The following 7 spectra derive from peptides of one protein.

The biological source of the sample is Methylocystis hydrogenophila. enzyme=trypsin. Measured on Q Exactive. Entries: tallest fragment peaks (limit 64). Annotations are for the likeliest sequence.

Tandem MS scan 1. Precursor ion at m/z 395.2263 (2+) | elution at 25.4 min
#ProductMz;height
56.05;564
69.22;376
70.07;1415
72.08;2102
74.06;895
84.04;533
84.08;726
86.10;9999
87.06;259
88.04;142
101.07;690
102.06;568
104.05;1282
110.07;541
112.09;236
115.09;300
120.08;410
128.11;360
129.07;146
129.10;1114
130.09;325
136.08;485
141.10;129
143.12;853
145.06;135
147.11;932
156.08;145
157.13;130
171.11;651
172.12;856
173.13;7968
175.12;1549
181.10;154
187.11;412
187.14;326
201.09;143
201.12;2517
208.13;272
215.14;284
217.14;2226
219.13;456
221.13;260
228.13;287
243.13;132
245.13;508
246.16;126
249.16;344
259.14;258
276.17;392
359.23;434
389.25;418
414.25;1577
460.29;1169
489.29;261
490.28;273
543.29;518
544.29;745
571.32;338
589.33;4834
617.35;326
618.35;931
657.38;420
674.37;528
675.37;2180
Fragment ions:
175.12,y1 +R
276.17,y2 +T
389.25,y3 +L
460.29,y4 +A
589.33,y5 +E
201.12,b2 +TV
259.14,y2-NH3
571.32,y5-H2O
74.06,a1
173.13,a2
187.14,internal-LT-CO
201.09,internal-EA
215.14,internal-LT
72.08,imm V
84.04,imm E-H2O
86.10,imm L/I
102.06,imm E
112.09,imm R-NH3
Ranking:
1. TVEALTR | 99%

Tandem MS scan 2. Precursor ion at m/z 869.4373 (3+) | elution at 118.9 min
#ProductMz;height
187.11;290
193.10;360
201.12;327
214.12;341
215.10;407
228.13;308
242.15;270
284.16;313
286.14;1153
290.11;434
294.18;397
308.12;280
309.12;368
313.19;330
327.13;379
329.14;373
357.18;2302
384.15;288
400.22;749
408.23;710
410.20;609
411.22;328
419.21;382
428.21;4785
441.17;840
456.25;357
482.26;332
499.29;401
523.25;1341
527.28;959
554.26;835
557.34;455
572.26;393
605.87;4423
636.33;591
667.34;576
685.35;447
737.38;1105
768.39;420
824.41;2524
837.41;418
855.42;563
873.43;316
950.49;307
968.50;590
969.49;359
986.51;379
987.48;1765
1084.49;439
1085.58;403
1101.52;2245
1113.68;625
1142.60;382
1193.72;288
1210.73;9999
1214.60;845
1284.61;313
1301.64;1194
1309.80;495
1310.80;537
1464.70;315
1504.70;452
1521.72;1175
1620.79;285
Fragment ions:
294.18,y2 +FK
408.23,y3 +N
523.25,y4 +D
636.33,y5 +I
737.38,y6 +T
824.41,y7 +S
987.48,y8 +Y
1101.52,y9 +N
1214.60,y10 +L
1301.64,y11 +S
1464.70,y12 +Y
1521.72,y13 +G
1620.79,y14 +V
572.26,b6
685.35,b7 +L
873.43,b9 +TS
986.51,b10 +L
1085.58,b11 +V
1142.60,b12 +G
1084.49,y9-NH3
1284.61,y11-NH3
1504.70,y13-NH3
327.13,b3-H2O
384.15,b4-H2O
441.17,b5-H2O
554.26,b6-H2O
667.34,b7-H2O
768.39,b8-H2O
855.42,b9-H2O
968.50,b10-H2O
969.49,b10-NH3
228.13,internal-GGL
290.11,internal-GYS-H2O
308.12,internal-GYS
Ranking:
1. ESQGGLLTSLVGYSLNYSTIDNFK | 99%
Likely also present: DVAAAVPPGGAALFLLVR, charge 2, m/z 869.01; its peaks: b2 215.10, b3 286.14, b4 357.18, b5 428.21, b6 527.28, y11 1113.68, y12 1210.73, y13 1309.80

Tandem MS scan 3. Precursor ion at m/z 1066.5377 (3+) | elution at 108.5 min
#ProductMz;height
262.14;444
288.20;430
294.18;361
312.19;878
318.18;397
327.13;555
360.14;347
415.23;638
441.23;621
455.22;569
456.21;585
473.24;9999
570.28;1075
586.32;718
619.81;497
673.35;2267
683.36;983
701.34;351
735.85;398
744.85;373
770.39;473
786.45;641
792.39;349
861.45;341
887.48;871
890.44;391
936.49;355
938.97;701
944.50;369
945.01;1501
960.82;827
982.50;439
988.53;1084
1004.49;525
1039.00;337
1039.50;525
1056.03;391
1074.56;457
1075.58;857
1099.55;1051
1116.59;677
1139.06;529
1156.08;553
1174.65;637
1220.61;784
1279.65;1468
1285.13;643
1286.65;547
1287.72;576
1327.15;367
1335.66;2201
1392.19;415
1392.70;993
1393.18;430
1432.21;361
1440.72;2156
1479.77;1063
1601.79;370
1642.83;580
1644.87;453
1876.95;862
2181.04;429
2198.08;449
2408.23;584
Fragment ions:
262.14,y2 +DK
473.24,y4 +PN
586.32,y5 +I
673.35,y6 +S
887.48,y8 +TI
988.53,y9 +T
1116.59,y10 +Q
1279.65,y11 +Y
1479.77,y13 +SI
1642.83,y14 +Y
890.44,y15++ +H
1876.95,y16 +P
938.97,y16++
982.50,y17++ +S
1056.03,y18++ +F
2198.08,y19 +S
1099.55,y19++
1220.61,y21++ +EL
1285.13,y22++ +E
1335.66,y23++ +T
1392.19,y24++ +I
1440.72,y25++ +P
960.82,y25+++
318.18,b3 +FGI
415.23,b4 +P
1156.08,b20++
455.22,y4-H2O
456.21,y4-NH3
2181.04,y19-NH3
1327.15,y23-NH3++
1432.21,y25-NH3++
294.18,internal-PIT-H2O
312.19,internal-PIT
327.13,internal-PND
360.14,internal-TEE
441.23,internal-PITE
570.28,internal-PITEE
683.36,internal-PITEEL
1392.70,y24++ 13C
Ranking:
1. FGIPITEELSFSPHYSIYQTTISIPNDK | 99%

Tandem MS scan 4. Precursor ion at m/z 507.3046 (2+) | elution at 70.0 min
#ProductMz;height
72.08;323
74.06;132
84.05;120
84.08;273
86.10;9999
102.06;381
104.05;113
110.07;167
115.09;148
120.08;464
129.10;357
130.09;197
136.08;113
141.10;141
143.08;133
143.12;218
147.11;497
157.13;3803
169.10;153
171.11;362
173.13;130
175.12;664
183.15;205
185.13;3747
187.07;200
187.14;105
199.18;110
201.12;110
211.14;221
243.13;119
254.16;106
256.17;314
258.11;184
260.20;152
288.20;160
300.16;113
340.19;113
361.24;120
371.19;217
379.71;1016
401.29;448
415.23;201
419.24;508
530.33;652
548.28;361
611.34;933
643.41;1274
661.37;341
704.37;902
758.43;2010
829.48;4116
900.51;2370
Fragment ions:
175.12,y1 +R
288.20,y2 +I
401.29,y3 +L
530.33,y4 +E
643.41,y5 +L
829.48,y7 +AD
900.51,y8 +A
185.13,b2 +IA
256.17,b3 +A
371.19,b4 +D
157.13,a2
115.09,internal-AA-CO
143.08,internal-AA
187.07,internal-AD
243.13,internal-LE
258.11,internal-AAD
300.16,internal-ADL
84.05,imm E-H2O
86.10,imm L/I
102.06,imm E
Ranking:
1. IAADLELIR | 99%

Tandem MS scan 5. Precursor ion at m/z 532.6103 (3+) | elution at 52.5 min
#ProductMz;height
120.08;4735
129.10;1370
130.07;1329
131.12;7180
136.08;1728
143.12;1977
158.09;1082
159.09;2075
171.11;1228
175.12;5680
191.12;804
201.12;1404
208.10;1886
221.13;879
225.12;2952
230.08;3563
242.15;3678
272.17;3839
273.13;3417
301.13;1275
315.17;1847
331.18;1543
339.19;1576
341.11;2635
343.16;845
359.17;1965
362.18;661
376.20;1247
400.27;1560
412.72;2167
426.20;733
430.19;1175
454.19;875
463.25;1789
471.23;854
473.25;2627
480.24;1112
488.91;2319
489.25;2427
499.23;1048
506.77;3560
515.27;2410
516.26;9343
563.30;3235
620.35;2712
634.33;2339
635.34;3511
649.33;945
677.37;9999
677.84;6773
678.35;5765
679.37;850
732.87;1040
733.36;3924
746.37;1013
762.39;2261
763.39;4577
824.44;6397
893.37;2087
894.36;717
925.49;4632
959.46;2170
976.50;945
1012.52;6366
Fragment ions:
175.12,y1 +R
272.17,y2 +P
400.27,y3 +K
620.35,y5 +GY
677.37,y6 +G
339.19,y6++
824.44,y7 +F
412.72,y7++
925.49,y8 +T
463.25,y8++
1012.52,y9 +S
506.77,y9++
563.30,y10++ +L
649.33,y12++ +GD
677.84,y13++ +G
242.15,b2 +LQ
158.09,y1-NH3
732.87,y14-H2O++
733.36,y14-NH3++
225.12,b2-NH3
201.12,internal-LS
230.08,internal-GGD
343.16,internal-GGDL
120.08,imm F
136.08,imm Y
Ranking:
1. LQGGDLSTFGGYKPR | 99%

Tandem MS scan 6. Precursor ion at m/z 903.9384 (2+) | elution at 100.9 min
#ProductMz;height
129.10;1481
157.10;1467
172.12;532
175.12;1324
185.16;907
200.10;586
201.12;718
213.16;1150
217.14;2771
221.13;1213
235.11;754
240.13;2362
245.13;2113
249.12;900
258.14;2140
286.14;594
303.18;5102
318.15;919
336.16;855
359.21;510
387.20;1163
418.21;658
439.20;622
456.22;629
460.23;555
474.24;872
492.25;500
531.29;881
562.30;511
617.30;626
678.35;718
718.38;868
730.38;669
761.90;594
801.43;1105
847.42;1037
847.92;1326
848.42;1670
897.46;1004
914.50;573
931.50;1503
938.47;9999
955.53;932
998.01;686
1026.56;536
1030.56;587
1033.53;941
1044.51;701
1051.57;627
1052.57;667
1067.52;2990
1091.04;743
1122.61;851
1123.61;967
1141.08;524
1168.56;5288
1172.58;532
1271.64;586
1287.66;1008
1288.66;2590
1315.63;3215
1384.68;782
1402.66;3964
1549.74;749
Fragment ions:
175.12,y1 +R
303.18,y2 +Q
418.21,y3 +D
531.29,y4 +L
678.35,y5 +F
938.47,y7 +PY
1067.52,y8 +E
1168.56,y9 +T
1315.63,y10 +F
1402.66,y11 +S
1549.74,y12 +F
157.10,b2 +GV
258.14,b3 +T
492.25,b5 +FS
240.13,b3-H2O
387.20,b4-H2O
474.24,b5-H2O
129.10,a2
201.12,internal-VT
221.13,internal-TF-CO
235.11,internal-FS
249.12,internal-TF
318.15,internal-TFS-H2O
336.16,internal-TFS
Ranking:
1. GVTFSFTEPYFLDQR | 99%

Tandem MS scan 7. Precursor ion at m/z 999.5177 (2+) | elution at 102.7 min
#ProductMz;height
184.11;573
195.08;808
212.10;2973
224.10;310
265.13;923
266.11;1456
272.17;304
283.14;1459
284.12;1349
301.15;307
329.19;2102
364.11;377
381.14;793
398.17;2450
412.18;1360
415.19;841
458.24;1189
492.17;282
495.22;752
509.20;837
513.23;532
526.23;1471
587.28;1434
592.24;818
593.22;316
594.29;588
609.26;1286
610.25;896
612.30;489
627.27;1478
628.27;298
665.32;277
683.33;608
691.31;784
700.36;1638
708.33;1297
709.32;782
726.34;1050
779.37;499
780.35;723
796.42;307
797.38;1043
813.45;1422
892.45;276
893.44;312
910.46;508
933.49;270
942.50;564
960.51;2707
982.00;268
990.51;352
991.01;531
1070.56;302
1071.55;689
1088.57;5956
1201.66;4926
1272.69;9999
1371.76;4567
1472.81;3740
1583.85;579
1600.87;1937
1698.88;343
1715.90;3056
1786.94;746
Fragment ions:
272.17,y2 +PR
329.19,y3 +G
458.24,y4 +E
587.28,y5 +E
700.36,y6 +L
813.45,y7 +L
960.51,y8 +F
1088.57,y9 +Q
1201.66,y10 +I
1272.69,y11 +A
1371.76,y12 +V
1472.81,y13 +T
1600.87,y14 +Q
1715.90,y15 +D
1786.94,y16 +A
942.50,y17++ +P
212.10,b2 +NP
283.14,b3 +A
398.17,b4 +D
526.23,b5 +Q
627.27,b6 +T
726.34,b7 +V
797.38,b8 +A
910.46,b9 +I
683.33,y6-NH3
796.42,y7-NH3
1070.56,y9-H2O
1071.55,y9-NH3
1583.85,y14-NH3
1698.88,y15-NH3
933.49,y17-H2O++
195.08,b2-NH3
265.13,b3-H2O
266.11,b3-NH3
381.14,b4-NH3
509.20,b5-NH3
609.26,b6-H2O
610.25,b6-NH3
708.33,b7-H2O
709.32,b7-NH3
779.37,b8-H2O
780.35,b8-NH3
892.45,b9-H2O
893.44,b9-NH3
184.11,a2
990.51,prec-H2O++
991.01,prec-NH3++
284.12,internal-PAD
412.18,internal-PADQ
513.23,internal-PADQT
612.30,internal-PADQTV
Ranking:
1. NPADQTVAIQFLLEEGPR | 99%

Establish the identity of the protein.
Outer membrane protein assembly factor BamA (bamA, A0ABX6EGE8, Methylocystis rosea).

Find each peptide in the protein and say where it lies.
IAADLELIR (155-163), TVEALTR (241-247), NPADQTVAIQFLLEEGPR (266-283), GVTFSFTEPYFLDQR (404-418), FGIPITEELSFSPHYSIYQTTISIPNDK (449-476), ESQGGLLTSLVGYSLNYSTIDNFK (519-542), LQGGDLSTFGGYKPR (590-604).

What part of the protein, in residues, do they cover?
covered=116; length=769 residues; coverage=15%